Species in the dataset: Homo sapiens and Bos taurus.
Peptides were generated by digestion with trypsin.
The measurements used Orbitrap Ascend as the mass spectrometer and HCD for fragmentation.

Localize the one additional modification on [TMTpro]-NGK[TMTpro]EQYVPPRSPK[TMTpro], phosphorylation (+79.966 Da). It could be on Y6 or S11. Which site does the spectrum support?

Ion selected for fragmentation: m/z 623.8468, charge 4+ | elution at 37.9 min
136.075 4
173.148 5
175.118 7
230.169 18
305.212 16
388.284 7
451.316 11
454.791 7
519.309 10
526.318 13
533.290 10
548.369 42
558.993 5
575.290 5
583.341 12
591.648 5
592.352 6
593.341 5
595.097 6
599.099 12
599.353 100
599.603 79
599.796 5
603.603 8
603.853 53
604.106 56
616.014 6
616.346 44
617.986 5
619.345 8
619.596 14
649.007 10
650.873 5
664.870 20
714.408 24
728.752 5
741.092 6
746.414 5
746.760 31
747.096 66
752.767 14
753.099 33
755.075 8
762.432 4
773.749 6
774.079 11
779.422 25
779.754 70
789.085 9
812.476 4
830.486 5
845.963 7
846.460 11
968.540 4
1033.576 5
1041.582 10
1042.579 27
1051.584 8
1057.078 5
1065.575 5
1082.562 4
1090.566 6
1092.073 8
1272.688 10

The ions y6++ at 533.290, b6++ at 664.870 and b7++ at 714.408 fit S11 and not Y6. The site is S11: [TMTpro]-NGK[TMTpro]EQYVPPRS[Phospho]PK[TMTpro].

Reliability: 99%
Marked peaks:
parent-H3PO4++++: 599.35
parent-H3PO4++++ 13C: 599.60
y2: 548.37
b7++: 714.41
b6++: 664.87
tag ion: 305.21
parent-NH3++++: 619.60
b5++: 583.34
y1: 451.32
y6++: 533.29
b4++: 519.31
b11+++: 649.01
parent-H2O++++: 619.35
b3++: 454.79
y6: 1065.58
b10+++: 593.34
Imm-Y: 136.08